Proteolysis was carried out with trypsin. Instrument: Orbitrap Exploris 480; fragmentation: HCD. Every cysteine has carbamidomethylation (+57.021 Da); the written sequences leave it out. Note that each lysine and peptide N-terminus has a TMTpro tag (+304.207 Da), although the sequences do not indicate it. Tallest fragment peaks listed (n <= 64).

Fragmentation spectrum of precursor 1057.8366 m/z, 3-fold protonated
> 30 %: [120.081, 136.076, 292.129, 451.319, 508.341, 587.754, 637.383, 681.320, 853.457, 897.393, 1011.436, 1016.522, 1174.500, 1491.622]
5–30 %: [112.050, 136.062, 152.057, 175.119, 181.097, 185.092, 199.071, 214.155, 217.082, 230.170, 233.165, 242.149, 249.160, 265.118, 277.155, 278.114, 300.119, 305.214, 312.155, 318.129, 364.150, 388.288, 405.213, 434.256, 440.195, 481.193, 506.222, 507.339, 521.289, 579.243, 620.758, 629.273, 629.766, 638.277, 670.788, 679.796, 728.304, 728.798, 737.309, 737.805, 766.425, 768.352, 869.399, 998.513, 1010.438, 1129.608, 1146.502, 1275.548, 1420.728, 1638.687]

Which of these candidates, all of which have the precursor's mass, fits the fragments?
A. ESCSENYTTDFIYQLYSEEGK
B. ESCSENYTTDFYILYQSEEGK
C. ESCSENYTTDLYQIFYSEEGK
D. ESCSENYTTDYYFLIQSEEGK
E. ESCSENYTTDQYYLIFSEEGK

ESCSENYTTDFIYQLYSEEGK, candidate A.

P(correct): 99%
Identified fragments:
- imm(F), 120.08
- imm(Y), 136.08
- int. SE-H2O, 199.07
- int. QL-CO, 214.16
- int. SE, 217.08
- int. QL, 242.15
- int. IY-CO, 249.16
- int. YT, 265.12
- int. IY, 277.16
- int. NY, 278.11
- int. YQ, 292.13
- int. TTD-H2O, 300.12
- intact tag, 305.21
- int. TTD, 318.13
- int. TDF, 364.15
- int. IYQ, 405.21
- b1, 434.26
- y1, 451.32
- int. YTTD, 481.19
- y2, 508.34
- b2, 521.29
- y3, 637.38
- b3, 681.32
- y4, 766.43
- b4, 768.35
- y5, 853.46
- a5, 869.40
- b5, 897.39
- y6-H2O, 998.51
- b6, 1011.44
- y6, 1016.52
- y7, 1129.61
- a7, 1146.50
- b7, 1174.50
- b8, 1275.55
- y9, 1420.73
- b10, 1491.62
- b11, 1638.69